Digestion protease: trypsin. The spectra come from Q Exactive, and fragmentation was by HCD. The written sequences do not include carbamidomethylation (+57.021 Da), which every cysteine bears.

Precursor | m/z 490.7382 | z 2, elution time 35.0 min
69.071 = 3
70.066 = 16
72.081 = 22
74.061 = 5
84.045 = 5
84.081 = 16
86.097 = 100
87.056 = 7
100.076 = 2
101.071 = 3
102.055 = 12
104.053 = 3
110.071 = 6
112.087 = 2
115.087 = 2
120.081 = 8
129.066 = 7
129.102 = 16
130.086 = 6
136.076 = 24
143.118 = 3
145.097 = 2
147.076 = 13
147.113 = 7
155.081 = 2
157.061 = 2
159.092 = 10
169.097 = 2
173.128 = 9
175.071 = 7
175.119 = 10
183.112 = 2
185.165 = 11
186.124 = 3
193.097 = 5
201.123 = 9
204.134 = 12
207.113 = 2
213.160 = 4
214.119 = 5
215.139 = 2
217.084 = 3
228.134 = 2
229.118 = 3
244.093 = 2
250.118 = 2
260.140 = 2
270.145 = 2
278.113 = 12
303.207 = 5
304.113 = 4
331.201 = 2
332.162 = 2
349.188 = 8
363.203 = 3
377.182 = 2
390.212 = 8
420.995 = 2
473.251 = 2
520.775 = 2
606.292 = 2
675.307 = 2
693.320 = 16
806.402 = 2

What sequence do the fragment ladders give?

A precursor at m/z 490.7382 with charge 2+ means a neutral mass of 979.462 Da.

The y ions, taken from the C-terminus, build up from water plus a proton (19.018):
y1 147.113: +128.095 = K
y2 204.134: +57.021 = G
y3 390.212: +186.078 = W
y5 606.292: +216.080 = a gap consistent with D + T, or E + S
y6 693.320: +87.028 = S
y7 806.402: +113.082 = L/I
Spacing between the final y ion and MH+: 174.07 = maybe S + S

What the steps support is <174.07>LS<216.080>WGK; they leave the rest open. Leu and Ile weigh the same, so both are written L.

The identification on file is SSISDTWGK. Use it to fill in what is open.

SS weighs 174.064, for the gap of 174.07.
DT weighs 216.075, for the gap of 216.080.
Calculated mass 979.461 Da; observed 979.462 Da.

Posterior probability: 99%
Fragment assignments: {"y1": 147.113, "y2": 204.134, "y3": 390.212, "y5": 606.292, "y6": 693.320, "y7": 806.402, "b2": 175.071, "y1-H2O": 129.102, "y1-NH3": 130.086, "y2-H2O": 186.124, "y4-H2O": 473.251, "y6-H2O": 675.307, "b2-H2O": 157.061, "b3-H2O": 270.145, "a2": 147.076, "int SI-CO": 173.128, "int SI-H2O": 183.112, "int SI": 201.123, "int SDT": 304.113, "imm(T)": 74.061, "imm(K-NH3)": 84.081, "imm(L/I)": 86.097, "imm(W)": 159.092}